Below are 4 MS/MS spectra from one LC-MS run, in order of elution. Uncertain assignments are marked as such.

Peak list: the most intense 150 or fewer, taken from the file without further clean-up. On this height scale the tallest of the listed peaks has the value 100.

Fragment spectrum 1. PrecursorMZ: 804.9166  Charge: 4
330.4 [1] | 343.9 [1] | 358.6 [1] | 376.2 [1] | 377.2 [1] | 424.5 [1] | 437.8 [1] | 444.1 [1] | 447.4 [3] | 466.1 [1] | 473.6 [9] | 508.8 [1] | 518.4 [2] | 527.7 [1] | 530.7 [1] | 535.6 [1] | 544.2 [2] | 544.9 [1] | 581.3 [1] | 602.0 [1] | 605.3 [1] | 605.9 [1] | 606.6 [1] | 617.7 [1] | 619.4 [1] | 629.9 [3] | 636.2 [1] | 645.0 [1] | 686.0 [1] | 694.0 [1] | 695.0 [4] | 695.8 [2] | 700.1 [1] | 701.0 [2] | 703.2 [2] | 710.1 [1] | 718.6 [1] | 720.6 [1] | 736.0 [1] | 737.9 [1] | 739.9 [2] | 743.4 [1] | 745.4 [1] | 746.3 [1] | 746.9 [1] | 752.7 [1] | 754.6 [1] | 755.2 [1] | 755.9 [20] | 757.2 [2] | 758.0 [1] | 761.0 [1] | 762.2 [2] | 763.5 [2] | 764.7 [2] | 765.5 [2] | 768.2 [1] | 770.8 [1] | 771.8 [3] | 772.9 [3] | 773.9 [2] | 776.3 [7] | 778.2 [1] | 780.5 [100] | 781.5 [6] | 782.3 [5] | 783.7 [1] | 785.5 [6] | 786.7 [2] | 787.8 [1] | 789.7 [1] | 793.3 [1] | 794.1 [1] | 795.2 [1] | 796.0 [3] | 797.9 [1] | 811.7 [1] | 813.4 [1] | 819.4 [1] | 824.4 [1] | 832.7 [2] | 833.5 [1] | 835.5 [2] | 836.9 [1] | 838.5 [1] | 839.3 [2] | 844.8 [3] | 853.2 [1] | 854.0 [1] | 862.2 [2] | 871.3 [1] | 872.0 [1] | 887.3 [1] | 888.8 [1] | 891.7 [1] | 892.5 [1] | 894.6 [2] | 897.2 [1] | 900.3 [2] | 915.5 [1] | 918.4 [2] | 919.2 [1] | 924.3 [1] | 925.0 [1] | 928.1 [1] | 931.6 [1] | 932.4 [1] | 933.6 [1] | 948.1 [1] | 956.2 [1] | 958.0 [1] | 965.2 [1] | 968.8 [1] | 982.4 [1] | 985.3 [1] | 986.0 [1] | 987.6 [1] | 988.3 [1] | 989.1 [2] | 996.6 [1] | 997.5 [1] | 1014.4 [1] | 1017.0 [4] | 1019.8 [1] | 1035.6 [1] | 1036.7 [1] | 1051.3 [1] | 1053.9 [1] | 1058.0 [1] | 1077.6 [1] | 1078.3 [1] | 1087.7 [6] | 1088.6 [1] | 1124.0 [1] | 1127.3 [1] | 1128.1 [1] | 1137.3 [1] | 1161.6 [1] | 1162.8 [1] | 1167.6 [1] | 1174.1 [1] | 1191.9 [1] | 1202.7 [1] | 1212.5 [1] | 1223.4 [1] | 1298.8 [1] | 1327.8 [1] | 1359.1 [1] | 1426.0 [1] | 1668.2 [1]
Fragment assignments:
447.4 y2+ +AK(+229.16)
518.4 y3+ +A
473.6 b5++
544.2 b7++ +AA
629.9 b12+++
755.9 b11-H2O++ or b3-H2O+
780.5 parent-H3PO4++++
First choice: (+229.16)-K(+229.16)GEGDAAPSEEK(+229.16)AGS(+79.97)AETESAAK(+229.16) (confidence 55%); alternatively (+229.16)-K(+229.16)GEGDAAPSEEK(+229.16)AGSAET(+79.97)ESAAK(+229.16) (confidence 25%); alternatively (+229.16)-K(+229.16)GEGDAAPSEEK(+229.16)AGSAETES(+79.97)AAK(+229.16) (confidence 10%)
Too few site-determining ions to place the modification firmly.

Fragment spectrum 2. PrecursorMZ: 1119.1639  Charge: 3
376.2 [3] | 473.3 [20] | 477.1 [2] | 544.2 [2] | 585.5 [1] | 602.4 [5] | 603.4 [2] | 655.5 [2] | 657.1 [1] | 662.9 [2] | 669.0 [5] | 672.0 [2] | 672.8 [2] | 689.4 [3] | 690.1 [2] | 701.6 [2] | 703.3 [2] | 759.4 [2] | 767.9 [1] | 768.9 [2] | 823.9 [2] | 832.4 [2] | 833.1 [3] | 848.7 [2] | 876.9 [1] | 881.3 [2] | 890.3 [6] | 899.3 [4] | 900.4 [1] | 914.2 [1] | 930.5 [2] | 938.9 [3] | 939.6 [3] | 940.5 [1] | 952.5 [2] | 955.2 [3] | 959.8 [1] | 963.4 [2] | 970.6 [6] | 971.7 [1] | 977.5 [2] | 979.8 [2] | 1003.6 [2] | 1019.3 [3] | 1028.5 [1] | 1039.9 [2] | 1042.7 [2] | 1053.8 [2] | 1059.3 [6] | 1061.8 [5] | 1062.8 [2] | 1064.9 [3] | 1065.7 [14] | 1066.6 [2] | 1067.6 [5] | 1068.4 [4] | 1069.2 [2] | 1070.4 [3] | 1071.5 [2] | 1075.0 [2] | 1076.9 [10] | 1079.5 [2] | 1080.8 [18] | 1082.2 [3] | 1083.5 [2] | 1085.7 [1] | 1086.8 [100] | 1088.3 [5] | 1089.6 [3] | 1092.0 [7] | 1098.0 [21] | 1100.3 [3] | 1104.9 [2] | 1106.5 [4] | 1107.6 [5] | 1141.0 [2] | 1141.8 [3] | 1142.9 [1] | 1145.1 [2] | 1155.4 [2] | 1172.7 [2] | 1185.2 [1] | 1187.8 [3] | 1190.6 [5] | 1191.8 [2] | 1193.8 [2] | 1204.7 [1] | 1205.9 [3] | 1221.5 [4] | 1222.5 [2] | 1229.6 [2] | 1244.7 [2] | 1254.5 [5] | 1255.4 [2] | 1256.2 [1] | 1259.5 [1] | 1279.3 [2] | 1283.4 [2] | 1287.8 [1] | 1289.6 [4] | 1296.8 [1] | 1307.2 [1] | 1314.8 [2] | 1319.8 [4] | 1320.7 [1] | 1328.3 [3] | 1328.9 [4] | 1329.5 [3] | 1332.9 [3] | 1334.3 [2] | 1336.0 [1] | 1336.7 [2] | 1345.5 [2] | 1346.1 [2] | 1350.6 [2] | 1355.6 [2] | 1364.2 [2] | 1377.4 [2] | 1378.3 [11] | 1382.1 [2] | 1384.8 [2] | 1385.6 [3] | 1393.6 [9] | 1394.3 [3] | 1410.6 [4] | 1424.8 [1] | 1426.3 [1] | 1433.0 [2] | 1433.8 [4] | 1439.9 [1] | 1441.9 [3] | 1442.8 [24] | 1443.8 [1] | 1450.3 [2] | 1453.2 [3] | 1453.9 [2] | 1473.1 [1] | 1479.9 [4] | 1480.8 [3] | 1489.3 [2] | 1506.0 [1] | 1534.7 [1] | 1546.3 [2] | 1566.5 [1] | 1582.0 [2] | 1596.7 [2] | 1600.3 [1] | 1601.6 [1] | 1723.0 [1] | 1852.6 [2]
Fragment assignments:
376.2 y1+ +K(+229.16)
473.3 y2+ +P
602.4 y3+ +E
1106.5 y7+
1221.5 y8+ +D
1350.6 y9+ +E
1334.3 y20++
1384.8 y21++ +T
689.4 b4+
970.6 b7+ +PLA
669.0 b10++ +THQ
938.9 b14++
1254.5 b19++
1065.7 y15-H2O++
1190.6 b9-H2O+
703.3 b11-H3PO4++
1534.7 b12-H3PO4+
1076.9 b17-H3PO4++
1141.0 b18-H3PO4++
1393.6 b22-H3PO4++
1086.8 parent-H3PO4+++
603.4 y3+ M+1
971.7 b7+ M+1
1191.8 b9-H2O+ M+1
1222.5 y8+ M+1
First choice: (+229.16)-ETQTPLATHQS(+79.97)EEDEEDEEM(+15.99)VEPK(+229.16) (confidence 98%)

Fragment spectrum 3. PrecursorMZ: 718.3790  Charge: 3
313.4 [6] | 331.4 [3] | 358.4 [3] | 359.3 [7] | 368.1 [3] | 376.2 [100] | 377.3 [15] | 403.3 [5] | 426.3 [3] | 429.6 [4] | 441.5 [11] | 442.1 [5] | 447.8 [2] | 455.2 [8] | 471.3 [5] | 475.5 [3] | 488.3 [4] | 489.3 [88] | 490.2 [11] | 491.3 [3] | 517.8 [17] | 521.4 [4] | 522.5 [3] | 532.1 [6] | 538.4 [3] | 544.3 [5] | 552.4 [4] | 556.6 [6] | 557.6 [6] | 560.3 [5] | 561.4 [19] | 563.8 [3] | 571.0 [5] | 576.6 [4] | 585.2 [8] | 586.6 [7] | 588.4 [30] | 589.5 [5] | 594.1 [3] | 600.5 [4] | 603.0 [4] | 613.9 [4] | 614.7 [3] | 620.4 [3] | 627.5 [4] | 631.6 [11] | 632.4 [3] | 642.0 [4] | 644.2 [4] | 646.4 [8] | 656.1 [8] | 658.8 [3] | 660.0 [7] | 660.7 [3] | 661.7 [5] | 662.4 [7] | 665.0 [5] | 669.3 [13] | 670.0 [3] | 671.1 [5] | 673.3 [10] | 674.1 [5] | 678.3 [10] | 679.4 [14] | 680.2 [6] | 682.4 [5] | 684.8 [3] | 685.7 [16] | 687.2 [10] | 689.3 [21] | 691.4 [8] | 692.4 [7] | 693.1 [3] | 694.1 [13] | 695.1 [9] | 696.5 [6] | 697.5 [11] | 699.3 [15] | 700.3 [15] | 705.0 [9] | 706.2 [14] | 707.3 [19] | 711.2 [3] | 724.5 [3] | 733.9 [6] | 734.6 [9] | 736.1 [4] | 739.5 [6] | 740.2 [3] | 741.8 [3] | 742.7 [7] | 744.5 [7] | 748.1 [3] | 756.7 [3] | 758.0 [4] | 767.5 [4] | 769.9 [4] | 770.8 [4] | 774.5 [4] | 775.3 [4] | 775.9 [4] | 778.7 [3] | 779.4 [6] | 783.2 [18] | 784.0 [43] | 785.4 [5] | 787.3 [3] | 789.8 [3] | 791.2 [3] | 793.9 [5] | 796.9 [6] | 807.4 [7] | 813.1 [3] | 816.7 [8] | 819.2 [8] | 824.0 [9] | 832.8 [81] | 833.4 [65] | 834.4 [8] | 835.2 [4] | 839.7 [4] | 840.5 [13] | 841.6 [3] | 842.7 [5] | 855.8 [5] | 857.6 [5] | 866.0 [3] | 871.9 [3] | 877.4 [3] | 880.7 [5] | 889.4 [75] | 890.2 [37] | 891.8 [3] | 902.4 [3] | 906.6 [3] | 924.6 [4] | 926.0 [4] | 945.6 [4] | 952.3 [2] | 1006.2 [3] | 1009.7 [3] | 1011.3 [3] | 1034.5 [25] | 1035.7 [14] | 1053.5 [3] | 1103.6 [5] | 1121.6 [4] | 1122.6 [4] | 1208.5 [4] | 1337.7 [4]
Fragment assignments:
376.2 y1+ +K(+229.16)
489.3 y2+ +L
588.4 y3+ +V
945.6 y6+ +EVE
1034.5 b8+
517.8 b8++
1121.6 b9+ +S
561.4 b9++
1208.5 b10+ +S
669.3 b11++ +E
783.2 b13++ +VE
832.8 b14++ +V
889.4 b15++ +L
707.3 b4-NH3+
734.6 b13-H3PO4++
824.0 b14-H2O++
840.5 b15-H3PO4++
685.7 parent-H3PO4+++
377.3 y1+ M+1
490.2 y2+ M+1
589.5 y3+ M+1
1035.7 b8+ M+1
First choice: (+229.16)-QAQS(+79.97)PGGVSSEVEVLK(+229.16) (confidence 98%)

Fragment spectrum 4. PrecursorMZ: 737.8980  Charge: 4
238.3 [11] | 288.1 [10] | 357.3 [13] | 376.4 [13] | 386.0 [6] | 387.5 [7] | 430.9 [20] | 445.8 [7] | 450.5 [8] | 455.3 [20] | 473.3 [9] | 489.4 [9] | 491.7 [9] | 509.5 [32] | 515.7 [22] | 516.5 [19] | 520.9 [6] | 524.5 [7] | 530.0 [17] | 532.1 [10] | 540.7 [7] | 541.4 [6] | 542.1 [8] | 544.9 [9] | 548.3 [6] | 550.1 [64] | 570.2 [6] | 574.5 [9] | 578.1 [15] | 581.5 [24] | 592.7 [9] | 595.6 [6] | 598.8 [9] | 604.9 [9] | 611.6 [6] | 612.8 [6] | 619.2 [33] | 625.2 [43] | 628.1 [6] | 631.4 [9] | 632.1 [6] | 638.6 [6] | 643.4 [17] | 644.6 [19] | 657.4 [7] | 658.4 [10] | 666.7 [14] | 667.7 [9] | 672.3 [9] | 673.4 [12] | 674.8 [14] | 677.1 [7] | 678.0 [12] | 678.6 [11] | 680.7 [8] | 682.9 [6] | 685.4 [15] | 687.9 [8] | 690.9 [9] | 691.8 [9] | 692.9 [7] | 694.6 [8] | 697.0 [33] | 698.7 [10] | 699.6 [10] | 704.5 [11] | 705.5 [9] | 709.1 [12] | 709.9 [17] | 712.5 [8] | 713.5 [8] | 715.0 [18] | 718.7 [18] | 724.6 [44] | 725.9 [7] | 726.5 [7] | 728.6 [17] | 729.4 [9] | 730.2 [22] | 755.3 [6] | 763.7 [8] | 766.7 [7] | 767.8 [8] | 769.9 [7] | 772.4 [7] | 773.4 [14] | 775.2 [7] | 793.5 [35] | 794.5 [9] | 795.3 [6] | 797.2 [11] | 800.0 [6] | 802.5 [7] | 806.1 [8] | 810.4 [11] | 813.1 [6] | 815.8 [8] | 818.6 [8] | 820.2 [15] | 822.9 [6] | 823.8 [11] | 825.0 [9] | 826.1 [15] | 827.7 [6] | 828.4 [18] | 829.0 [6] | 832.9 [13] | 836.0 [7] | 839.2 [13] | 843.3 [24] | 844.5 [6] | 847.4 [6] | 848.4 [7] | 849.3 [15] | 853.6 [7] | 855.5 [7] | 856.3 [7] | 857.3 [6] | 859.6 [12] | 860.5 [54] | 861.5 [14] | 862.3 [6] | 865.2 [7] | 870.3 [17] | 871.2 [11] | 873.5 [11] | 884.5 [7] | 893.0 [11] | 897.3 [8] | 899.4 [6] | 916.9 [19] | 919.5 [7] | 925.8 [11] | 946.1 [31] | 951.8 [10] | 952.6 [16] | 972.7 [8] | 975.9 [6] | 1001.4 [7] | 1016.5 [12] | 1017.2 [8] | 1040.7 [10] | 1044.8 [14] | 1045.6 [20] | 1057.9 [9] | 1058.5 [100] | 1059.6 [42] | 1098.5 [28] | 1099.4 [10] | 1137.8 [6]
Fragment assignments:
288.1 y2+ +LR
455.3 y3+ +S(+79.97)
730.2 y6+ +STS
843.3 y7+ +L
1001.4 y9+ +SA
1098.5 y10+ +P
550.1 y10++
946.1 y18++
773.4 b5+
860.5 b6+ +S
1058.5 b8+ +PT
772.4 b13++
800.0 y16-H3PO4++
844.5 y7+ M+1
861.5 b6+ M+1
1059.6 b8+ M+1
1099.4 y10+ M+1
First choice: (+229.16)-TPVFVSPTPPPPPPPLPSALSTSS(+79.97)LR (confidence 85%); alternatively (+229.16)-TPVFVSPTPPPPPPPLPSALSTS(+79.97)SLR (confidence 10%)
Too few site-determining ions to place the modification firmly.

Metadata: Sample origin: Mus musculus. The study asks how striatal RasGRP1 contributes to L-DOPA-induced dyskinesia in a 6-hydroxydopamine lesioned mouse model of Parkinson disease. Striatum from wild type and RasGRP1 knockout mice treated with L-DOPA was analysed by TMT-labelled phosphoproteomics, with both genotypes multiplexed in each plex. Digestion was done with trypsin. Spectra were recorded on Orbitrap Fusion using CID fragmentation. Fragment m/z values are accurate only to about 0.5.